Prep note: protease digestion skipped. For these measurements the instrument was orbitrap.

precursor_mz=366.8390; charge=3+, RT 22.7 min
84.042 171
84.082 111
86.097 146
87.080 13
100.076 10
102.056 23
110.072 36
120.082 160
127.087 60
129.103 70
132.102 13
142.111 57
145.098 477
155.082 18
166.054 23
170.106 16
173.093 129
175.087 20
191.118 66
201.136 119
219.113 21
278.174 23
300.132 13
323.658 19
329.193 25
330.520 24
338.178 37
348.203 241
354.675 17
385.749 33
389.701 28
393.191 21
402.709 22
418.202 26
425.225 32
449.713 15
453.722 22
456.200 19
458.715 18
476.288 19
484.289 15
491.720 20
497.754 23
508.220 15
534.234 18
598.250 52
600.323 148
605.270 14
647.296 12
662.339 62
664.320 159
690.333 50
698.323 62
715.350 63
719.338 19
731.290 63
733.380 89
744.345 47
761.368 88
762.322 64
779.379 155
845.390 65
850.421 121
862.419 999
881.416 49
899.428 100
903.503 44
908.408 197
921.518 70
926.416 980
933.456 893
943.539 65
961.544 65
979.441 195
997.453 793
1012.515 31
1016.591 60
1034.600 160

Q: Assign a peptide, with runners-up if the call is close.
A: TAFDRDRAM[+15.9949], firm

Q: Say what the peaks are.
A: b7 = 862.419, y7 = 926.416, b8 = 933.456, y8 = 997.453, a2 = 145.098, y7-18 = 908.408, y8-18 = 979.441, immonium F = 120.082, y5 = 664.320, y5-64 = 600.323, b2 = 173.093, AF-28 internal = 191.118, b7-17 = 845.390, y6-17 = 762.322, y6-64 = 715.350, y3-64 = 329.193, y1 = 166.054, y1-64 = 102.056, y3 = 393.191, AF internal = 219.113, y5-18(2+) = 323.658, FDRD internal = 534.234, b8-17(2+) = 458.715, b2-18 = 155.082, y4 = 508.220, y5-17 = 647.296

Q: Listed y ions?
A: y1, y3, y4, y5, y7 and y8.